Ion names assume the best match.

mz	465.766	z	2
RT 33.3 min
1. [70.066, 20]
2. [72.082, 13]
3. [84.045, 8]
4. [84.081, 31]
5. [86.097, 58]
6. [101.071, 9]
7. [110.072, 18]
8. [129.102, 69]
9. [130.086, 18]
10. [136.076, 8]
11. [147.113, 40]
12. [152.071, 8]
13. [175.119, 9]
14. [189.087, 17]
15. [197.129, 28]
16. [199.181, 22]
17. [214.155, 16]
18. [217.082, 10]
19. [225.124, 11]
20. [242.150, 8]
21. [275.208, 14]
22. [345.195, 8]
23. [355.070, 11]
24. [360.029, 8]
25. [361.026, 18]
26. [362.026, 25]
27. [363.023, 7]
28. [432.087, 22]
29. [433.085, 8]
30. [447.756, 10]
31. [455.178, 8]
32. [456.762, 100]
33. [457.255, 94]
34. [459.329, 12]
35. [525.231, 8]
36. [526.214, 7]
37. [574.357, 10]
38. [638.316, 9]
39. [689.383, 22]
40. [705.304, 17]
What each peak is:
m/z 84.045: immonium Q-NH3
m/z 84.081: immonium K-NH3
m/z 86.097: immonium L/I
m/z 101.071: a1
m/z 129.102: y1-H2O
m/z 130.086: y1-NH3
m/z 147.113: y1
m/z 214.155: a2
m/z 225.124: b2-NH3
m/z 242.150: b2
m/z 275.208: y2
m/z 345.195: y6++
m/z 455.178: b4-NH3
m/z 456.762: precursor-H2O++
m/z 457.255: precursor-NH3++
m/z 459.329: y4
m/z 525.231: b5-H2O
m/z 526.214: b5-NH3
m/z 574.357: y5
m/z 638.316: b6-H2O
m/z 689.383: y6
Candidate peptides:
1. QIDDAIKK (0.98)
Modified residues: none; Formula: C40H71N11O14; Monoisotopic mass: 929.5182 Da; Backbone bonds with an ion: 5 of 7; Stretches of unproven order: Q1-I2, A5-I6

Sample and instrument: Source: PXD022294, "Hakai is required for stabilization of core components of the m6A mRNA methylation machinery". The sample analysed here came from Drosophila melanogaster. The sample: strain: S2R+; material: cells; genotype: control knockdown (lacZ dsRNA). The proteins had been digested by trypsin. Spectra from Q Exactive Plus, fragmentation method HCD.